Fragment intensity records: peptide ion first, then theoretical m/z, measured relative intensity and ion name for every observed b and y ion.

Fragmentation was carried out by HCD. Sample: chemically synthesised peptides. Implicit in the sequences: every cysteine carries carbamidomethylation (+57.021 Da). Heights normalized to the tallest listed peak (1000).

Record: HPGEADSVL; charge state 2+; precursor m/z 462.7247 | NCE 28
• 132.102=810 (y1)
• 231.170=80 (y2)
• 235.119=270 (b2)
• 304.127=10 (b6^2+)
• 347.643=50 (b7^2+)
• 421.183=40 (b4)
• 492.220=60 (b5)
• 607.247=190 (b6)
• 694.279=1000 (b7)
• 793.348=550 (b8)

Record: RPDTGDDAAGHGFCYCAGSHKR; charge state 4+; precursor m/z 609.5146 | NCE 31
• 175.119=600 (y1)
• 220.640=90 (y3^2+)
• 254.161=140 (b2)
• 292.667=120 (y5^2+)
• 303.214=180 (y2)
• 328.185=110 (y6^2+)
• 369.188=220 (b3)
• 379.159=160 (b7^2+)
• 408.201=160 (y7^2+)
• 414.678=140 (b8^2+)
• 440.273=170 (y3)
• 493.884=410 (y12^3+)
• 527.305=200 (y4)
• 547.237=200 (b11^2+)
• 560.249=380 (y15^3+)
• 569.748=80 (y9^2+)
• 575.747=210 (b12^2+)
• 584.326=1000 (y5)
• 642.284=200 (b6)
• 643.282=250 (y10^2+)
• 649.281=530 (b13^2+)
• 655.363=930 (y6)
• 671.793=720 (y11^2+)
• 729.297=840 (b14^2+)
• 740.322=330 (y12^2+)
• 754.313=210 (b21^3+)
• 757.311=810 (b7)
• 760.317=110 (y21^3+)
• 768.833=290 (y13^2+)
• 804.351=170 (y14^2+)
• 810.828=280 (b15^2+)
• 815.394=410 (y7)
• 828.348=390 (b8)
• 890.844=130 (b16^2+)
• 899.385=210 (b9)
• 956.407=500 (b10)
• 978.457=130 (y8)

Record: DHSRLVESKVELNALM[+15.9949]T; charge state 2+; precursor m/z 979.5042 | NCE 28
• 253.093=160 (b2)
• 267.101=460 (y2)
• 380.185=230 (y3)
• 451.222=100 (y4)
• 496.226=100 (b4)
• 565.265=190 (y5)
• 576.312=40 (b10^2+)
• 609.310=90 (b5)
• 640.833=150 (b11^2+)
• 678.349=140 (y6)
• 697.375=220 (b12^2+)
• 708.379=390 (b6)
• 731.895=50 (y13^2+)
• 754.397=280 (b13^2+)
• 789.915=710 (b14^2+)
• 807.392=100 (y7)
• 837.421=610 (b7)
• 846.457=950 (b15^2+)
• 853.461=70 (y15^2+)
• 906.460=100 (y8)
• 919.975=1000 (b16^2+)
• 921.991=930 (y16^2+)
• 924.453=150 (b8)
• 1034.555=50 (y9)
• 1052.548=310 (b9)
• 1121.587=130 (y10)
• 1151.617=320 (b10)
• 1280.659=230 (b11)
• 1393.743=230 (b12)
• 1507.786=60 (b13)

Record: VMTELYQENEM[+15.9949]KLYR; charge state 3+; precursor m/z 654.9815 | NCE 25
• 175.119=20 (y1)
• 231.116=130 (b2)
• 332.164=30 (b3)
• 485.245=20 (y7^2+)
• 549.766=20 (y8^2+)
• 613.795=60 (y9^2+)
• 695.327=210 (y10^2+)
• 751.869=190 (y11^2+)
• 816.390=150 (y12^2+)
• 866.914=1000 (y13^2+)
• 932.434=200 (y14^2+)
• 1098.525=20 (y8)

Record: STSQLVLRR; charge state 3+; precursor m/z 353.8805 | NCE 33
• 175.119=550 (y1)
• 189.087=130 (b2)
• 222.656=20 (y3^2+)
• 272.190=70 (y4^2+)
• 328.732=200 (y5^2+)
• 331.220=30 (y2)
• 392.761=180 (y6^2+)
• 436.277=1000 (y7^2+)
• 444.304=80 (y3)
• 486.801=210 (y8^2+)
• 543.373=110 (y4)
• 656.457=110 (y5)

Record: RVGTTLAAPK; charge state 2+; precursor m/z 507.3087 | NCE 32
• 147.113=110 (y1)
• 244.166=1000 (y2)
• 314.692=20 (b6^2+)
• 315.203=110 (y3)
• 350.211=60 (b7^2+)
• 385.730=10 (b8^2+)
• 386.240=30 (y4)
• 515.294=50 (b5)
• 600.372=20 (y6)
• 628.378=110 (b6)
• 699.415=280 (b7)
• 770.452=950 (b8)
• 857.509=10 (y9)

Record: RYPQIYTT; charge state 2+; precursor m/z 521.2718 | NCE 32
• 120.066=210 (y1)
• 221.113=280 (y2)
• 273.145=110 (b4^2+)
• 320.172=90 (b2)
• 329.687=30 (b5^2+)
• 384.177=10 (y3)
• 461.743=100 (b7^2+)
• 545.283=660 (b4)
• 658.367=1000 (b5)
• 821.430=570 (b6)
• 922.478=120 (b7)

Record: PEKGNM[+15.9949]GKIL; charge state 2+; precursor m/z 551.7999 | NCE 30
• 132.102=30 (y1)
• 227.103=280 (b2)
• 245.186=120 (y2)
• 355.198=70 (b3)
• 429.711=970 (b8^2+)
• 438.752=110 (y8^2+)
• 486.253=1000 (b9^2+)
• 503.273=110 (y9^2+)
• 730.319=60 (b7)
• 748.402=90 (y7)
• 858.414=250 (b8)
• 876.497=190 (y8)
• 1005.540=90 (y9)